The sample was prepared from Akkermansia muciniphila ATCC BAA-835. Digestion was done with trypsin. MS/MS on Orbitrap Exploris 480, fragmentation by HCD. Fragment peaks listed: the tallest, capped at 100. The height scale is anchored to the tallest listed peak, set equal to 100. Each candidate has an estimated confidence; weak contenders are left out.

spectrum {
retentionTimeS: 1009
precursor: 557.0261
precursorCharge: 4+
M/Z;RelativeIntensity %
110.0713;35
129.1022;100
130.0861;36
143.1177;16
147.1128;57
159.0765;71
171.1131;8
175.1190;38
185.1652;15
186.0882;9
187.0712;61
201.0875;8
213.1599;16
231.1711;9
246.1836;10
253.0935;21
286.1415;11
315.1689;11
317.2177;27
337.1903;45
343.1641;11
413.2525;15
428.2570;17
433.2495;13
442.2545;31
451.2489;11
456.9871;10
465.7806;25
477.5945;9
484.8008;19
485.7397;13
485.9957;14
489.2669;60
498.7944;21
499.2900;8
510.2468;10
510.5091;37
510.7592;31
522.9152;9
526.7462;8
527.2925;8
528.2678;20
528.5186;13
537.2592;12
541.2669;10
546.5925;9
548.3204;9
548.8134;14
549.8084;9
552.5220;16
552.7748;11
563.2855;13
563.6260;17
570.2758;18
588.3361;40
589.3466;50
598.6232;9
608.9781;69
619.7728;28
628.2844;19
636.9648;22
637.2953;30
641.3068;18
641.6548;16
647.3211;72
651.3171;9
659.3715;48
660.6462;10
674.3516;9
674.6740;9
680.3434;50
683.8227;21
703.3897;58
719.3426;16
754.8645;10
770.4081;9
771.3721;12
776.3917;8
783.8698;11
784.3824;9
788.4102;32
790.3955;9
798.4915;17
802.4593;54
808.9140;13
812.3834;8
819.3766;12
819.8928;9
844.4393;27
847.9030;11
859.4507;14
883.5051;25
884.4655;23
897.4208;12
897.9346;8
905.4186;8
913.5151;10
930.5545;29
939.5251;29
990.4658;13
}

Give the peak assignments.
imm H (110.0713); y1-H2O (129.1022); y1-NH3 (130.0861); int AV-CO (143.1177); y1 (147.1128); a2 (159.0765); int AV (171.1131); b2 (187.0712); int AE (201.0875); y2 (246.1836); int DH (253.0935); b3 (286.1415); int ADK (315.1689); y3 (317.2177); int AVGD (343.1641); y14 3+ (477.5945); y19 4+ (485.7397); y5 (489.2669); y20 4+ (510.5091); y20 4+ M+1 (510.7592); b15 3+ (522.9152); b10 2+ (526.7462); y21 4+ (528.2678); y21 4+ M+1 (528.5186); b16 3+ (546.5925); parent-H2O 4+ (552.5220); parent-NH3 4+ (552.7748); y17 3+ (563.2855); y6 (588.3361); b18 3+ (598.6232); y18 3+ (608.9781); b12 2+ (619.7728); b19 3+ (636.9648); b19 3+ M+1 (637.2953); y19 3+ (647.3211); y7 (659.3715); b20 3+ (660.6462); y20 3+ (680.3434); b13 2+ (683.8227); b14 2+ (719.3426); y8-H2O (770.4081); b15 2+ (783.8698); y8 (788.4102); y16 2+ (808.9140); b16 2+ (819.3766); y17 2+ (844.4393); y9 (859.4507); b18 2+ (897.4208); b20 2+ (990.4658)

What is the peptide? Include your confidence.
DAVDHAADRTADKAEAVGDAVK, probability 99%